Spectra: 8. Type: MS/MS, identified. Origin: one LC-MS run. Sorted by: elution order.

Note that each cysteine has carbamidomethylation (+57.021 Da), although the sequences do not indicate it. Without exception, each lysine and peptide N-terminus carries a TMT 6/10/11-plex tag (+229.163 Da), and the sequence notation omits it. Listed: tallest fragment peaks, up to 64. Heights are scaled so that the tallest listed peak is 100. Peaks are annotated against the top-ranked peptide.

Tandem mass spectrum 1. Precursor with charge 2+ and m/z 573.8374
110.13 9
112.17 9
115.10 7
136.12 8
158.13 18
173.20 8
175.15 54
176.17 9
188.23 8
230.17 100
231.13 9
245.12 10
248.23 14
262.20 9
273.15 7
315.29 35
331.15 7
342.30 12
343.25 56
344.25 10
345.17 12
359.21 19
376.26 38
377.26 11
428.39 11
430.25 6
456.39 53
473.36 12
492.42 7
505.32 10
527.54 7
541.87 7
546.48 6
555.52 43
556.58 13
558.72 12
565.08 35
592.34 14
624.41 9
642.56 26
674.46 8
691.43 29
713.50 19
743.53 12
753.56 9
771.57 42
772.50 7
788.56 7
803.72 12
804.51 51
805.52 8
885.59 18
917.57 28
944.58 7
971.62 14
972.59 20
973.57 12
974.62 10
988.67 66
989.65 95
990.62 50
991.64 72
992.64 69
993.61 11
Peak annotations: y1 +R at 175.15, y2 +S at 262.20, y3 +N at 376.26, y4 +E at 505.32, y5 +S at 592.34, y6 +V at 691.43, y7 +I at 804.51, b1 +L at 343.25, b2 +I at 456.39, b3 +V at 555.52, b4 +S at 642.56, b5 +E at 771.57, b6 +N at 885.59, b7 +S at 972.59, y1-17 at 158.13, y3-17 at 359.21, b4-18 at 624.41, b5-18 at 753.56, a1 at 315.29, a2 at 428.39, a3 at 527.54, a5 at 743.53, a7 at 944.58, precursor-18(2+) at 565.08, y3 isotope at 377.26, b3 isotope at 556.58, b5 isotope at 772.50, y7 isotope at 805.52, b7 isotope at 973.57
Sequences that fit:
  LIVSENSR - 99%
Modified residues: only the fixed ones
Calculated monoisotopic mass: 1145.6607 Da
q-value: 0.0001
Source protein: Acyl-coenzyme A synthetase ACSM3, mitochondrial (ACSM3, Q53FZ2)

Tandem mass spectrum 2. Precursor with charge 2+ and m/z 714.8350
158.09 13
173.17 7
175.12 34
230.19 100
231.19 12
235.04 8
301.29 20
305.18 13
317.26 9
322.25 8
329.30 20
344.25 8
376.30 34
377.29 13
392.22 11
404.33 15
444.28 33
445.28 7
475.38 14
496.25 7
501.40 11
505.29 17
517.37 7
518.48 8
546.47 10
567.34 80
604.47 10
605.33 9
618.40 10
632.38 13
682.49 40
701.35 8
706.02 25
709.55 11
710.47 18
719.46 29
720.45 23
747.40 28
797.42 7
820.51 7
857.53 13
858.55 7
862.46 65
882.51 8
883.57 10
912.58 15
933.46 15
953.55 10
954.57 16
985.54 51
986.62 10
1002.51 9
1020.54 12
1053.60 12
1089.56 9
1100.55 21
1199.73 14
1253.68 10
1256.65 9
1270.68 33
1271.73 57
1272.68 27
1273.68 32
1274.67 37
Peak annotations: y1 +R at 175.12, y2 +F at 322.25, y4 +SS at 496.25, y5 +A at 567.34, y6 +D at 682.49, y7 +D at 797.42, y9 +GM at 985.54, y10 +D at 1100.55, b1 +V at 329.30, b2 +D at 444.28, b3 +G at 501.40, b4 +M at 632.38, b5 +D at 747.40, b6 +D at 862.46, b7 +A at 933.46, b8 +S at 1020.54, y1-17 at 158.09, y2-17 at 305.18, y3-17 at 392.22, b8-18 at 1002.51, b9-18 at 1089.56, a1 at 301.29, a4 at 604.47, precursor-18(2+) at 706.02, b2 isotope at 445.28, y9 isotope at 986.62
Sequences that fit:
  VDGMDDASSFR - 99%
Modified residues: only the fixed ones
Calculated monoisotopic mass: 1427.6554 Da
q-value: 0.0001
Source protein: Unconventional myosin-Ia (MYO1A, Q9UBC5)

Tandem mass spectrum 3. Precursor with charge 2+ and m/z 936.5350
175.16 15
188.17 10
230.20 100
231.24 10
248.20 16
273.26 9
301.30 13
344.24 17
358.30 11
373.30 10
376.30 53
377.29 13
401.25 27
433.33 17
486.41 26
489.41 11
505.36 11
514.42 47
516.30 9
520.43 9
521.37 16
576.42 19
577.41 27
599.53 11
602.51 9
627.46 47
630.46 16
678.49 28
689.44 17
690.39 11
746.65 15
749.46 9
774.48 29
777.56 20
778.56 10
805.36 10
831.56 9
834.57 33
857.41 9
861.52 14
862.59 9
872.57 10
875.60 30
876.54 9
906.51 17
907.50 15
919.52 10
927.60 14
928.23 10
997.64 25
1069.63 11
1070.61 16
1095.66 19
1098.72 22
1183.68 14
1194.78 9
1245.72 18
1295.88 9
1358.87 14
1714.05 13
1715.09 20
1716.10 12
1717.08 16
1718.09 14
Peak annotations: y1 +K at 376.30, y2 +G at 433.33, y3 +S at 520.43, y4 +G at 577.41, y5 +T at 678.49, y6 +V at 777.56, y7 +G at 834.57, y8 +Y at 997.64, y9 +T at 1098.72, y10 +F at 1245.72, y11 +L at 1358.87, b1 +N at 344.24, b2 +G at 401.25, b3 +L at 514.42, b4 +L at 627.46, b5 +F at 774.48, b6 +T at 875.60, b8 +YG at 1095.66, b9 +V at 1194.78, b10 +T at 1295.88, y1-18 at 358.30, a2 at 373.30, a3 at 486.41, a4 at 599.53, precursor-18(2+) at 927.60, y1 isotope at 377.29, y6 isotope at 778.56, b6 isotope at 876.54
Sequences that fit:
  NGLLFTYGVTGSGK - 99%
Modified residues: only the fixed ones
Calculated monoisotopic mass: 1871.0558 Da
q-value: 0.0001
Source protein: Kinesin-like protein KIF23 (KIF23, Q02241)

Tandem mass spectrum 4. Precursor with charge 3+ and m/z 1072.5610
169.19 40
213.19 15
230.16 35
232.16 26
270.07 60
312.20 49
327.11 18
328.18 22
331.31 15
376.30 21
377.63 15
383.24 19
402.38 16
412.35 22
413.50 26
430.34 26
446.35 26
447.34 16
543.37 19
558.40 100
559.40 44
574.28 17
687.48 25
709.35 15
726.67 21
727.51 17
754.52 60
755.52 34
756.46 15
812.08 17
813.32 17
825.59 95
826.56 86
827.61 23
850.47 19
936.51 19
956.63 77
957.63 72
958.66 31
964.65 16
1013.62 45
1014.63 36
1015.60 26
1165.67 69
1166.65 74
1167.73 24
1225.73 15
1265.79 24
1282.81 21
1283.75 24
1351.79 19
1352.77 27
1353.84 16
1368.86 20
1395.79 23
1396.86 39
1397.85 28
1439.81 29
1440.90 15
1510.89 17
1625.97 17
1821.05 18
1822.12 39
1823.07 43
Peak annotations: y2 +GR at 232.16, y4 +TL at 446.35, y5 +Q at 574.28, y6 +I at 687.48, y7 +Y at 850.47, y8 +N at 964.65, y10 +SN at 1165.67, y12 +SV at 1351.79, y17 at 1821.05, b1 +T at 331.31, b2 +V at 430.34, b3 +Q at 558.40, b5 +PV at 754.52, b6 +A at 825.59, b6(2+) at 413.50, b7 +M at 956.63, b8 +G at 1013.62, b10 +PD at 1225.73, b11 +G at 1282.81, b12 +L at 1395.79, b2-18 at 412.35, a2 at 402.38, y3-17 or b4(2+) at 328.18, b3 isotope at 559.40, b8 isotope at 1014.63
Sequences that fit:
  TVQPVAMGPDGLPVDASSVSNNYIQTLGR - 99%
Modified residues: only the fixed ones
Calculated monoisotopic mass: 3214.6495 Da
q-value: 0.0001
Source protein: Catenin delta-1 (CTNND1, O60716)

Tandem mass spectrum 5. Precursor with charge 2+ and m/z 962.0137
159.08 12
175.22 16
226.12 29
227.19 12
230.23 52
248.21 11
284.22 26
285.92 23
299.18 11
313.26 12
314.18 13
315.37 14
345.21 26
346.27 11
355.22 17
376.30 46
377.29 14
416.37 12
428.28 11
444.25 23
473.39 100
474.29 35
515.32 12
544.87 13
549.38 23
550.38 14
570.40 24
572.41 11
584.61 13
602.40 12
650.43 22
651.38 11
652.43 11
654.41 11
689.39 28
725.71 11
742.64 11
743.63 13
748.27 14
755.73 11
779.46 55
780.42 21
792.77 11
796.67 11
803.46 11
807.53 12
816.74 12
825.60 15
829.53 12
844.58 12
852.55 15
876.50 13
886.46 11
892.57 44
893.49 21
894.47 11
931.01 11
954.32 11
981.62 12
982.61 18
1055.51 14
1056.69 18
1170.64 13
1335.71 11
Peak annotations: y1 +R at 175.22, y4 +FVQ at 549.38, b1 +D at 345.21, b2 +V at 444.25, b3 +A at 515.32, b6 +ENA at 829.53, b7 +G at 886.46, b8-18 at 981.62, b8-17 at 982.61, a2 at 416.37
Sequences that fit:
  DVAENAGLFIDFVQR - 90%
Modified residues: only the fixed ones
Calculated monoisotopic mass: 1922.0101 Da
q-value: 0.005
Source protein: Pogo transposable element with ZNF domain (POGZ, Q7Z3K3)

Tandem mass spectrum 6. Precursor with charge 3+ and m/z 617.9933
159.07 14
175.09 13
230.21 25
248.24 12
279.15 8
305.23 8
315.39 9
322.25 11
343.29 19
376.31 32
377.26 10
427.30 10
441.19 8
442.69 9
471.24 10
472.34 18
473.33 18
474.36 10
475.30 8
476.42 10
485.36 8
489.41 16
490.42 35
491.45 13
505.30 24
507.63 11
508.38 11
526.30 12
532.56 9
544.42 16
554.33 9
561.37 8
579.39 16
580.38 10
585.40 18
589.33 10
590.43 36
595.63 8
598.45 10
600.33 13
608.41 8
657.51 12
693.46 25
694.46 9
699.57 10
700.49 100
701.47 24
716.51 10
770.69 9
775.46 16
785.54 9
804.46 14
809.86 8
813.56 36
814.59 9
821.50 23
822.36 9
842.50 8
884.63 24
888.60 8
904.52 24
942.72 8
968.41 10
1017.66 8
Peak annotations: y1 +R at 175.09, y2 +F at 322.25, y3 +W at 508.38, y4 +A at 579.39, y5 +N at 693.46, y6 +Q at 821.50, b2 +EL at 472.34, b3 +L at 585.40, b4 +D at 700.49, b5 +L at 813.56, b6 +A at 884.63, y2-17 at 305.23, y3-18 at 490.42, y4-18 at 561.37, y6-17 at 804.46, a5 at 785.54, immonium W at 159.07, y3-18 isotope at 491.45, y5 isotope at 694.46, b4 isotope at 701.47, b5 isotope at 814.59, y6 isotope at 822.36
Sequences that fit:
  ELLDLAM[Oxidation]QNAWFR - 98%
Modified residues: oxidation on M7
Calculated monoisotopic mass: 1850.9552 Da
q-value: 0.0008
Source protein: ATP-dependent RNA helicase DDX42 (DDX42, Q86XP3)

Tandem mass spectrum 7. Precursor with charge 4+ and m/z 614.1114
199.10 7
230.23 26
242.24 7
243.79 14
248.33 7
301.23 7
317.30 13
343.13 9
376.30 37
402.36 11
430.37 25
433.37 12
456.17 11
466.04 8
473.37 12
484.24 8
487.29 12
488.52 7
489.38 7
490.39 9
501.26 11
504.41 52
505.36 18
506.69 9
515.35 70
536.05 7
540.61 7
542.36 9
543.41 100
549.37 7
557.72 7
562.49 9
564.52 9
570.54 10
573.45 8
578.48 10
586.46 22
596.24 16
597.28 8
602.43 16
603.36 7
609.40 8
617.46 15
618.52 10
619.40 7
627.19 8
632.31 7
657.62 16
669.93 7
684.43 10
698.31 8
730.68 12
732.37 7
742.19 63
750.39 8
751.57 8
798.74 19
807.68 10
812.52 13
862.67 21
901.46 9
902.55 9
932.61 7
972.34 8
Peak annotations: y1 +K at 376.30, y2 +Q at 504.41, y3 +I at 617.46, y4 +L at 730.68, b3 +TGL at 501.26, b7 at 901.46, b9(2+) +TH at 570.54, b10(2+) +L at 627.19, b11(2+) +D at 684.43, b12(2+) +D at 742.19, b13(2+) +L at 798.74, b14(2+) +Q at 862.67, y2-17 at 487.29, a3 at 473.37, y2 isotope at 505.36
Sequences that fit:
  TGLVGMLTHLDDLQLIQK - 99%
Modified residues: only the fixed ones
Calculated monoisotopic mass: 2452.4129 Da
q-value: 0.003
Source protein: B box and SPRY domain-containing protein (BSPRY, Q5W0U4)

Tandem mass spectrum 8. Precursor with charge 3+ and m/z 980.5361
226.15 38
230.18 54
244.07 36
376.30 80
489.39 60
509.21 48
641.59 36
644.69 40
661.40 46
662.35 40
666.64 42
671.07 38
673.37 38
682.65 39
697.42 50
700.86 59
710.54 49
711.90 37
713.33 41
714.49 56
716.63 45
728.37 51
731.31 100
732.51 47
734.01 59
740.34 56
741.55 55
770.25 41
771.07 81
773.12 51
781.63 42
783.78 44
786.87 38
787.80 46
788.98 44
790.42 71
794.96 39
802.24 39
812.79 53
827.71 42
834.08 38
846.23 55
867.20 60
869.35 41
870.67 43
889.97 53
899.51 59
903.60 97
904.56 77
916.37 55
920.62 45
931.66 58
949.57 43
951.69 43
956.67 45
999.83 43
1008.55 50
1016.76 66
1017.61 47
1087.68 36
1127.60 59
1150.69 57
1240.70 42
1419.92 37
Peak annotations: y1 +K at 376.30, y2 +I at 489.39, y4 +NH at 740.34, y7 +EEE at 1127.60, y8 +L at 1240.70, b4 at 661.40, b5 +E at 790.42, b6 +L at 903.60, b8 +IA at 1087.68
Sequences that fit:
  NSVMELIANGTLNILEEENHIK - 99%
Modified residues: only the fixed ones
Calculated monoisotopic mass: 2938.5840 Da
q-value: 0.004
Source protein: Exportin-5 (XPO5, Q9HAV4)

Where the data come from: Material from Homo sapiens was analysed. Digestion of the proteins employed trypsin. Measured on Orbitrap Fusion (HCD). Fragment tolerance: 0.5 m/z.